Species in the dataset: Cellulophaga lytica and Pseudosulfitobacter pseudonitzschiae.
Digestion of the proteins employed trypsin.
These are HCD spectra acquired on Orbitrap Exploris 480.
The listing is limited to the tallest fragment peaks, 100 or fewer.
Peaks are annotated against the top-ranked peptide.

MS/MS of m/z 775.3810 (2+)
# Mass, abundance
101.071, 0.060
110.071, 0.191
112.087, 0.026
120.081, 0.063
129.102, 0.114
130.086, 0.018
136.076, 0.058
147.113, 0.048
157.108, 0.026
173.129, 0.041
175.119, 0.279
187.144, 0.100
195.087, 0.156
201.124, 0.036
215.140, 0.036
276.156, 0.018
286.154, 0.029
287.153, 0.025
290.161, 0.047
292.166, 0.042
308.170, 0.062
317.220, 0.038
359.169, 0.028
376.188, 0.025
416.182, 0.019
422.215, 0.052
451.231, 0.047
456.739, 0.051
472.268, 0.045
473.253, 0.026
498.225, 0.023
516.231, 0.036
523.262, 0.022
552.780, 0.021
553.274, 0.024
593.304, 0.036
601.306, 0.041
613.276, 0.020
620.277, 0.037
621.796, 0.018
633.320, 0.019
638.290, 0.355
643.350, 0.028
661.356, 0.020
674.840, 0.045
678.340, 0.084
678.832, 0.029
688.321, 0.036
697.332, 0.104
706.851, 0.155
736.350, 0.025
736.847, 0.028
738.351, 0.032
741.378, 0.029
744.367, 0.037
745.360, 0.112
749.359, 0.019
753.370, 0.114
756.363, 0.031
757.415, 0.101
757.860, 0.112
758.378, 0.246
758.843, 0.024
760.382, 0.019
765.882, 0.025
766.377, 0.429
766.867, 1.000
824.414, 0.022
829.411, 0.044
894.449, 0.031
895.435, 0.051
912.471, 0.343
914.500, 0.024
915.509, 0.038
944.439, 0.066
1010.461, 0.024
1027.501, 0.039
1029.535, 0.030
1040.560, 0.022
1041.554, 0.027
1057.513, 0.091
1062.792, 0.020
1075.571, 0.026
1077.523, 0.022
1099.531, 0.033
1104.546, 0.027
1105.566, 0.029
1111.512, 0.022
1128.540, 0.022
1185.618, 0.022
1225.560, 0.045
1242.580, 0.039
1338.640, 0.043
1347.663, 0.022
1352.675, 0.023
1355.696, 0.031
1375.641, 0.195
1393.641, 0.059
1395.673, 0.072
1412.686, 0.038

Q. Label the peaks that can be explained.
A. 175.12: y1 +R | 451.23: y3 +FE | 912.47: y7 | 456.74: y7^2+ | 1027.50: y8 +D | 1128.54: y9 +T | 1242.58: y10 +N | 621.80: y10^2+ | 678.34: y11^2+ +L | 1412.69: y12 +G | 706.85: y12^2+ | 195.09: b2 +HG | 308.17: b3 +L | 422.22: b4 +N | 523.26: b5 +T | 638.29: b6 +D | 1099.53: b10 | 1375.64: b12 +FE | 688.32: b12^2+ | 157.11: y1-H2O | 286.15: y2-H2O | 824.41: y6-NH3 | 895.44: y7-NH3 | 1010.46: y8-NH3 | 1111.51: y9-NH3 | 1225.56: y10-NH3 | 1338.64: y11-NH3 | 1395.67: y12-NH3 | 290.16: b3-H2O | 620.28: b6-H2O | 766.38: p-H2O^2+ | 766.87: p-NH3^2+ | 110.07: H immonium | 112.09: R-NH3 immonium | 120.08: F immonium

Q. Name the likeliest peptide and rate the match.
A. HGLNTDASFRFER - 0.99

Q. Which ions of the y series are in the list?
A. y1, y3, y7, y8, y9, y10, y11 and y12.